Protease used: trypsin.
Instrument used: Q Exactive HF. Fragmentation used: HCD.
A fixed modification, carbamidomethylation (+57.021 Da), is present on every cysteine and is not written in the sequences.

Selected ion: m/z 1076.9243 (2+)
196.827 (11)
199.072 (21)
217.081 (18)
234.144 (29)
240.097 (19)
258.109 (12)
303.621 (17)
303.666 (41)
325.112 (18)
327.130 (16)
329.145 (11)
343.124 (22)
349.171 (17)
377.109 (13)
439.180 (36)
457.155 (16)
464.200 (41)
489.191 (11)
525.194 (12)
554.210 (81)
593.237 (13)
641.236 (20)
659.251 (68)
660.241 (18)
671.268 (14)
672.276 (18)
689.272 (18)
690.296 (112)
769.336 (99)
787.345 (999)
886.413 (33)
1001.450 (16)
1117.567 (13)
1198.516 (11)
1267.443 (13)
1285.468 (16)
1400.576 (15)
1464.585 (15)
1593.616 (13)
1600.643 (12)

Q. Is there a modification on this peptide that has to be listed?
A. Yes. Modification entry: oxidation on M11.

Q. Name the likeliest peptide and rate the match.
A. GSSEQAESDNM(+15.99)DVPPEDDSK
Probability: 0.99
Alternative assignments: none in contention

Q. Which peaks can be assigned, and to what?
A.
y2	234.144
y3	349.171
y4	464.200
y5	593.237
y6	690.296
y7	787.345
y8	886.413
y9	1001.450
y13	1464.585
y14	1593.616
b5	489.191
b7	689.272
b12	1267.443
y6-H2O	672.276
y7-H2O	769.336
y11-CH4SO	1198.516
y13-CH4SO	1400.576
b4-H2O	343.124
b7-H2O	671.268
internal SE-H2O	199.072
internal SE	217.081
internal EQ-H2O	240.097
internal EQ	258.109
internal EQA	329.145
internal DNM(+15.99)	377.109
internal PPED	439.180
internal PEDD	457.155
internal PPEDD	554.210
internal PPEDDS	641.236

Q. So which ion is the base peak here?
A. The peak at m/z 787.345 comes from y7, that is, the last 7 residues (PPEDDSK), charge 1+.

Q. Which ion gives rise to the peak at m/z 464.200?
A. m/z 464.200 is identified as y4, representing the last 4 residues (DDSK), charge 1+.